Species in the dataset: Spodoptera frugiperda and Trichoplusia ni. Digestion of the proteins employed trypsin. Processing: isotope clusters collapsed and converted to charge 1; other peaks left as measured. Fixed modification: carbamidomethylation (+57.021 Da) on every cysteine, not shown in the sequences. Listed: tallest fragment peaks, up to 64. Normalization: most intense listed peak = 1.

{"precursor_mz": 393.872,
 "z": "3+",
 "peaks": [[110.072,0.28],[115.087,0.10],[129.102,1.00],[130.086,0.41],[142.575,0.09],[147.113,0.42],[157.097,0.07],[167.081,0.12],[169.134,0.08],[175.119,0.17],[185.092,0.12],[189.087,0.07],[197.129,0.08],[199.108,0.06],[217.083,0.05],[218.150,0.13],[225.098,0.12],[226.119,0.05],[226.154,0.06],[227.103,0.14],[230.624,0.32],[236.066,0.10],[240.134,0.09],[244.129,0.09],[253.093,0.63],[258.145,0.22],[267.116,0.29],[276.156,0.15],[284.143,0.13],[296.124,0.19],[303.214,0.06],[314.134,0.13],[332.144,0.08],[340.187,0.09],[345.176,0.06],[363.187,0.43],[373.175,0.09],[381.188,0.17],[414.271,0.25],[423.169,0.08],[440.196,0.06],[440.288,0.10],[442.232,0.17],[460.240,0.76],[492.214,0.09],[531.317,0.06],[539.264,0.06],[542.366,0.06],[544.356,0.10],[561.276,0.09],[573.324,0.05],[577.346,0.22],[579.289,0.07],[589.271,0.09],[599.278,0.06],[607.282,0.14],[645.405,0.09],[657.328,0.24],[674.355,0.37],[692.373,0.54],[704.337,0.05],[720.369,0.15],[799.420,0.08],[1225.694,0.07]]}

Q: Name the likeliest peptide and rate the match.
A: DHKPELPSEK
Confidence in the match: 0.99

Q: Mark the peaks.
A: y1 +K at 147.11 | y2 +E at 276.16 | y3 +S at 363.19 | y4 +P at 460.24 | y4^2+ at 230.62 | y5 +L at 573.32 | y7 +PE at 799.42 | b2 +DH at 253.09 | b3 +K at 381.19 | b5 +PE at 607.28 | b6 +L at 720.37 | y1-H2O at 129.10 | y1-NH3 at 130.09 | y2-H2O at 258.15 | y3-H2O at 345.18 | y4-H2O at 442.23 | b5-H2O at 589.27 | a2 at 225.10 | a5 at 579.29 | a6 at 692.37 | int PS-CO at 157.10 | int PS-H2O at 167.08 | int PS at 185.09 | int SE-CO at 189.09 | int PE-CO at 199.11 | int SE at 217.08 | int KP at 226.15 | int PE at 227.10 | int PSE-H2O at 296.12 | int PSE at 314.13 | int PEL at 340.19 | Imm-H at 110.07

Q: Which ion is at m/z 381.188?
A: What appears at m/z 381.188 is b3, namely the first 3 residues (DHK), charge 1+.

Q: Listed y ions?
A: y1, y2, y3, y4, y5 and y7.

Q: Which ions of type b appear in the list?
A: b2, b3, b5 and b6.

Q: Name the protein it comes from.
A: Protein phosphatase 1B (LOC118275876, A0A2H1V8M8, Spodoptera frugiperda), residues 156 to 165; the same sequence is also encoded elsewhere (other genes: 1).